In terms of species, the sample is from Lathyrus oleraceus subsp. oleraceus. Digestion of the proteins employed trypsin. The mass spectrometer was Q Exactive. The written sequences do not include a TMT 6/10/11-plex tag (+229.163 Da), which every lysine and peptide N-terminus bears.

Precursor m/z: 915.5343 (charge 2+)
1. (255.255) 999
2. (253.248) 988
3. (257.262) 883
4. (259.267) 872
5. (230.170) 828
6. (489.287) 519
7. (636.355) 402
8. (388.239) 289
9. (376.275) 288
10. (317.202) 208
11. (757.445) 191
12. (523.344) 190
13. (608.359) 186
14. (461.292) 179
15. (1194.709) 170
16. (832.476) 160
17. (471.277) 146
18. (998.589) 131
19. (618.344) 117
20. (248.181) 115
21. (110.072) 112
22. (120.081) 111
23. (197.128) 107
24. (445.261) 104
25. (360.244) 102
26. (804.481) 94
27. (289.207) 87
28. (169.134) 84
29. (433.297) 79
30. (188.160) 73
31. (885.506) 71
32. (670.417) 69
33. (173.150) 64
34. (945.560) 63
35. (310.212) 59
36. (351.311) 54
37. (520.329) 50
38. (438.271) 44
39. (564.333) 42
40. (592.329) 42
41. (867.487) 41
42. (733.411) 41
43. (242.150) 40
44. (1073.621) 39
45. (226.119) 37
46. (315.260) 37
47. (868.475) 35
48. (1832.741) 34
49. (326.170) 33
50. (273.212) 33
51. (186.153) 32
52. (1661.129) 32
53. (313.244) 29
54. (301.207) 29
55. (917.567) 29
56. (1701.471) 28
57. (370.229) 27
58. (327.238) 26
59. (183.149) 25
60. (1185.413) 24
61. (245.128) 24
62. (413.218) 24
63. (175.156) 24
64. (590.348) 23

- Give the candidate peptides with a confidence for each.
  SATFPVLQSFFK (confidence 0.99)

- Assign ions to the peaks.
  120.08 [imm. F] | 230.17 [cleaved tag] | 289.21 [a1] | 310.21 [internal PVL] | 317.20 [b1] | 360.24 [a2] | 370.23 [b2-H2O] | 376.28 [y1] | 388.24 [b2] | 438.27 [internal PVLQ] | 461.29 [a3] | 471.28 [b3-H2O] | 489.29 [b3] | 523.34 [y2] | 608.36 [a4] | 618.34 [b4-H2O] | 636.36 [b4] | 670.42 [y3] | 733.41 [b5] | 757.45 [y4] | 804.48 [a6] | 832.48 [b6] | 867.49 [y5-H2O] | 868.48 [y5-NH3] | 885.51 [y5] | 917.57 [a7] | 945.56 [b7] | 998.59 [y6] | 1073.62 [b8] | 1194.71 [y8]

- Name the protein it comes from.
  Thioredoxin-like fold domain-containing protein (KIW84_072061, A0A9D4VMF1, Pisum sativum), residues 112 to 123.

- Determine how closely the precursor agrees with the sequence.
  The expected m/z is 915.5319, making the error +2.6 ppm.